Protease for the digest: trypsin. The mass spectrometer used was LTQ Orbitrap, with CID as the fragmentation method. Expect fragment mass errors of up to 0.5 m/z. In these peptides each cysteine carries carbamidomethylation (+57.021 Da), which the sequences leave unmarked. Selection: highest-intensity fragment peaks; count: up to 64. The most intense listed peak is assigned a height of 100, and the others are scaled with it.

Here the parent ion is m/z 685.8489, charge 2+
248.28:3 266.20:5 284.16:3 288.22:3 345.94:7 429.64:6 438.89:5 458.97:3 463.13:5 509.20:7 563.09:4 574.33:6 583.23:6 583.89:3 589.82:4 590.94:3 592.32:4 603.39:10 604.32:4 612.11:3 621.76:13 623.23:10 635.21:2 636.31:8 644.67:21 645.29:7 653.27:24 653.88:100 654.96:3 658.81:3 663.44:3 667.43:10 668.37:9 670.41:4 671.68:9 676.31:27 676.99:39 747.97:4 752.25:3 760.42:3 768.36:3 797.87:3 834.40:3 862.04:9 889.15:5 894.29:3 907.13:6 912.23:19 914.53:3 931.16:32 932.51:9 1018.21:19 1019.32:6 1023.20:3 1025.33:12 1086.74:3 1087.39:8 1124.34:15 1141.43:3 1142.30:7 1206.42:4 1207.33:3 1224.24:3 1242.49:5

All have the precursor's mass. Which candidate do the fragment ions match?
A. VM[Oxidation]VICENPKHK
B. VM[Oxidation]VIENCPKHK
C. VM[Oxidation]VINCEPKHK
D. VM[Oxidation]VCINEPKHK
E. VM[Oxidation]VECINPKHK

Answer: A (VM[Oxidation]VICENPKHK).

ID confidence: almost certain, 99%
Identified fragments: b(3) = 345.94 | b(4) = 458.97 | y(4) = 509.20 | y(5) = 623.23 | y(10)(2+) = 636.31 | parent-H2O(2+) = 676.99 | y(6) = 752.25 | y(7)-H2O = 894.29 | y(7) = 912.23 | y(8) = 1025.33 | b(9) = 1087.39 | y(9) = 1124.34 | b(10)-H2O = 1206.42